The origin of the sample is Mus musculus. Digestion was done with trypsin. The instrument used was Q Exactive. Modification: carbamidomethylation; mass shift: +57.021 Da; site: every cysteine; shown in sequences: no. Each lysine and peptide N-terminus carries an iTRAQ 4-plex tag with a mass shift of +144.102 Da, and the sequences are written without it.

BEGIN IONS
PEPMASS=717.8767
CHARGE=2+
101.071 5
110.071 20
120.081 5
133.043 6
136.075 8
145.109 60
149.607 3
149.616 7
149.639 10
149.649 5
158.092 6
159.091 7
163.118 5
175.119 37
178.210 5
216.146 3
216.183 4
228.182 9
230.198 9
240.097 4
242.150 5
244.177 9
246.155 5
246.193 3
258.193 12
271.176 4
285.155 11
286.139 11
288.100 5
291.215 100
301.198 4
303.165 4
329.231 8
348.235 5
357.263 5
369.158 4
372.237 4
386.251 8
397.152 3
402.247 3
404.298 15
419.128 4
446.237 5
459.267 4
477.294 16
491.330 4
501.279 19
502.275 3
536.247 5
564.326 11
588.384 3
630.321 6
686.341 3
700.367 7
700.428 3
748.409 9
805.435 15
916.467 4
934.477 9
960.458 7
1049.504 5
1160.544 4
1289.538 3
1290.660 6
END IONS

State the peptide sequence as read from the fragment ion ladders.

Neutral mass 1433.739 Da (precursor m/z 717.8767, 2+).

From the C-terminus, the y series, with water plus one proton (19.018) as its origin:
y1 291.215: +272.197 = K(+144.10)
y2 477.294: +186.079 = W
y3 564.326: +87.032 = S
y5 748.409: +184.083 = perhaps P + S (order unknown)
y6 805.435: +57.026 = G
y7 934.477: +129.042 = E
y8 1049.504: +115.027 = D
The gap from the last y ion to the whole peptide (MH+) is 385.24, which corresponds to perhaps L/I + Q, after taking off the terminal +144.10 (order unknown)

The b series goes from the N-terminus, and its starting value is a proton (1.007):
b1 258.193: +257.186 = L/I with the terminal +144.10
b2 386.251: +128.058 = Q
b3 501.279: +115.028 = D
b4 630.321: +129.042 = E

That gives LQDEG<gap 184.083>SWK; these steps do not settle the rest. L stands for leucine or isoleucine, which have the same mass.

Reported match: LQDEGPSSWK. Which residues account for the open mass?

PS accounts for the 184.083 gap (calc. 184.085).
Calculated mass 1433.739 Da; observed 1433.739 Da.

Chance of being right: 99%
Interpreted peaks: 101.071 -> Imm-Q; 145.109 -> cleaved tag; 159.091 -> Imm-W; 230.198 -> a1; 258.193 -> b1; 291.215 -> y1; 386.251 -> b2; 477.294 -> y2; 501.279 -> b3; 564.326 -> y3; 630.321 -> b4; 748.409 -> y5; 805.435 -> y6; 916.467 -> y7-H2O; 934.477 -> y7; 1049.504 -> y8; 1160.544 -> y9-NH3